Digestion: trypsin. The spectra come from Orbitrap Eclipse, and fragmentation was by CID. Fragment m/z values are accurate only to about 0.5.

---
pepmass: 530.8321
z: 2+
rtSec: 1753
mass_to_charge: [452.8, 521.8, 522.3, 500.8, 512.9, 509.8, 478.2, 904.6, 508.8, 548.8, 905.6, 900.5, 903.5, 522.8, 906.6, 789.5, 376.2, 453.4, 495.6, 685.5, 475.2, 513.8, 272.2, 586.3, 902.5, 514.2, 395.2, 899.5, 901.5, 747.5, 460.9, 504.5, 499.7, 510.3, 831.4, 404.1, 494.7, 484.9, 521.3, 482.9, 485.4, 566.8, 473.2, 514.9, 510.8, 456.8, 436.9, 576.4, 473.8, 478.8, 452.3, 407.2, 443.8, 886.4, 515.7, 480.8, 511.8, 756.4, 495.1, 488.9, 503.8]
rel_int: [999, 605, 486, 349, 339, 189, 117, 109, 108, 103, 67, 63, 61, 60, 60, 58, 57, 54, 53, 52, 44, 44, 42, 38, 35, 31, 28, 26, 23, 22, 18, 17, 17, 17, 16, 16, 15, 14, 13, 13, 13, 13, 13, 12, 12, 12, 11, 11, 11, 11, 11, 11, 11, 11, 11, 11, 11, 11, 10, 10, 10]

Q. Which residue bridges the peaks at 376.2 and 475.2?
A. Spacing 99.0 -> valine (V), residue mass 99.1.

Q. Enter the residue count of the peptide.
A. 7 residues.

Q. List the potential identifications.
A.
1. (+304.21)-AVTGRPR [highly likely, 90%]

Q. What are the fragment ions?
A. 272.2 -> y2, 586.3 -> y5, 685.5 -> y6, 376.2 -> b1, 475.2 -> b2, 789.5 -> b5, 521.8 -> parent-18^2

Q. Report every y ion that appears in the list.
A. y2, y5 and y6.

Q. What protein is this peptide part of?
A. 2-oxoadipate dioxygenase/decarboxylase (J4032_20985, A0ABY3WQM1), residues 346 to 352 (shared; other genes: 1).

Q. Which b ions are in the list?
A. b1, b2 and b5.